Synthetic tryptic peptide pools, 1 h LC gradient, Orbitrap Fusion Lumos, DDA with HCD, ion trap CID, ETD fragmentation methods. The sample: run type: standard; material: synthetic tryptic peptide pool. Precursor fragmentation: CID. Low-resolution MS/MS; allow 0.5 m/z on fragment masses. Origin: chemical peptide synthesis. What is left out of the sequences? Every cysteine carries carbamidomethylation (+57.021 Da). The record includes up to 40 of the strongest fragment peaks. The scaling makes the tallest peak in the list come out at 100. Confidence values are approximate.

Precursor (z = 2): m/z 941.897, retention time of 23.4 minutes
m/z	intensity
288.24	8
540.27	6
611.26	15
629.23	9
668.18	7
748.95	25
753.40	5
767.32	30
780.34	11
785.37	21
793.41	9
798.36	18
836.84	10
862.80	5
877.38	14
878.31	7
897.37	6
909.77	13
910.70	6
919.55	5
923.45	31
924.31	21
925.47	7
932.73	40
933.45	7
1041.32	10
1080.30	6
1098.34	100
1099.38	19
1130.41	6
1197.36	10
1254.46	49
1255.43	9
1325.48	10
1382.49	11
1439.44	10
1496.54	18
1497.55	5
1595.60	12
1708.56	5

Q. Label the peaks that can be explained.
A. 288.24 y2 +LR | 780.34 y6 | 1041.32 y8 +TC | 1098.34 y9 +G | 1197.36 y10 +V | 1254.46 y11 +G | 1325.48 y12 +A | 1382.49 y13 +G | 1439.44 y14 +G | 1496.54 y15 +G | 748.95 y15++ | 1595.60 y16 +V | 798.36 y16++ | 862.80 y17++ +E | 629.23 b8 | 785.37 b10 +GV | 1708.56 b18 | 1080.30 y9-H2O | 897.37 y18-H2O++ | 540.27 b7-H2O | 611.26 b8-H2O | 668.18 b9-H2O | 767.32 b10-H2O | 932.73 precursor-H2O++ | 1099.38 y9 isotope | 1255.43 y11 isotope | 1497.55 y15 isotope

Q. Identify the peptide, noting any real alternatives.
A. ASEVGGGAGVGTCCCGDLR [0.99]

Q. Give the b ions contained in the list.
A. b8, b10 and b18.

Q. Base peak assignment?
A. m/z 1098.34 is due to y9, that is, the last 9 residues (GTCCCGDLR), charge 1+.

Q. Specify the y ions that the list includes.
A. y2, y6, y8, y9, y10, y11, y12, y13, y14, y15, y16 and y17.